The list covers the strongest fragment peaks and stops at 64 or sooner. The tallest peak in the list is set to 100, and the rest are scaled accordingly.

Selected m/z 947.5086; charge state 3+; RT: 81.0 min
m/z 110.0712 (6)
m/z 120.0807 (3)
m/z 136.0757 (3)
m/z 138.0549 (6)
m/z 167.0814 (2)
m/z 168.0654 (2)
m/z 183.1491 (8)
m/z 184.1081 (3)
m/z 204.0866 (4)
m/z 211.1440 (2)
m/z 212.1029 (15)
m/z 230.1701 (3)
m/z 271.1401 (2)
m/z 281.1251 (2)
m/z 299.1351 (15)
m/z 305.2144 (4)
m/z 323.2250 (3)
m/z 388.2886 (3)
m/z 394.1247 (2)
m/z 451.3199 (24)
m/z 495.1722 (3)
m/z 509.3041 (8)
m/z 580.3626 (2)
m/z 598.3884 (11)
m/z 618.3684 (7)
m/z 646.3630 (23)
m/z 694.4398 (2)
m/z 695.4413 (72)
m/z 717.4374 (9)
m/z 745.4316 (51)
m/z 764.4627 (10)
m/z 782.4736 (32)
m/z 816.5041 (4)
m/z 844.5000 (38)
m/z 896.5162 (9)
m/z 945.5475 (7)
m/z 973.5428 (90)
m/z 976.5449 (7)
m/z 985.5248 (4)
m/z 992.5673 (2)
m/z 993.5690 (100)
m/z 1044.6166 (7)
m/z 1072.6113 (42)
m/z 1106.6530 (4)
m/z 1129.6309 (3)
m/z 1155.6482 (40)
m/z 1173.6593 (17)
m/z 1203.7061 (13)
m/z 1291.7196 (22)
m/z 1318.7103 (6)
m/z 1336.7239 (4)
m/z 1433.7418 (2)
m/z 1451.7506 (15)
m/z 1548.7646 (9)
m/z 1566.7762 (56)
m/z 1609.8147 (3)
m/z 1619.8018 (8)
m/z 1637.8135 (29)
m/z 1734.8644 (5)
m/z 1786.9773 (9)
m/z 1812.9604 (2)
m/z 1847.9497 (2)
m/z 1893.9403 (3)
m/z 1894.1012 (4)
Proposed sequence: (tmtpro)-GFHVVEVTYDDAPIPNSPFK(tmtpro), 99%
Theoretical neutral mass: 2839.5042 Da
Explained intensity: 91%
Measured neutral mass: 2839.504 Da
Order taken from the database: G1-F2
Peak annotations:
110.07,imm H
120.08,imm F
136.08,imm Y
183.15,int. PI-CO
184.11,int. PN-CO
211.14,int. PI
212.10,int. PN
281.13,int. PNS-H2O
299.14,int. PNS
305.21,intact tag
394.12,int. YDD
451.32,y1
495.17,int. TYDD
509.30,b2
598.39,y2
618.37,a3
646.36,b3
695.44,y3
717.44,a4
745.43,b4
764.46,y4-H2O
782.47,y4
816.50,a5
844.50,b5
896.52,y5
945.55,a6
973.54,b6
976.54,y6-NH3
993.57,y6
1044.62,a7
1072.61,b7
1106.65,y7
1155.65,b8-H2O
1173.66,b8
1203.71,y8
1318.71,b9-H2O
1336.72,b9
1433.74,b10-H2O
1451.75,b10
1548.76,b11-H2O
1566.78,b11
1609.81,a12
1619.80,b12-H2O
1637.81,b12
1734.86,b13
1847.95,b14

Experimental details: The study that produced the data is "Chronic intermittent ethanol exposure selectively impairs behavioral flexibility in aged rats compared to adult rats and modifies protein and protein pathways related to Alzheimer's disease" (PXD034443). organism=Rattus norvegicus. Recorded for this sample: material: hippocampus; time: aged (70 weeks old at start); tmt mix: ethanol gavage and water gavage rats; fraction: 4. The proteins were cleaved with trypsin. The measurements were made on Q Exactive HF.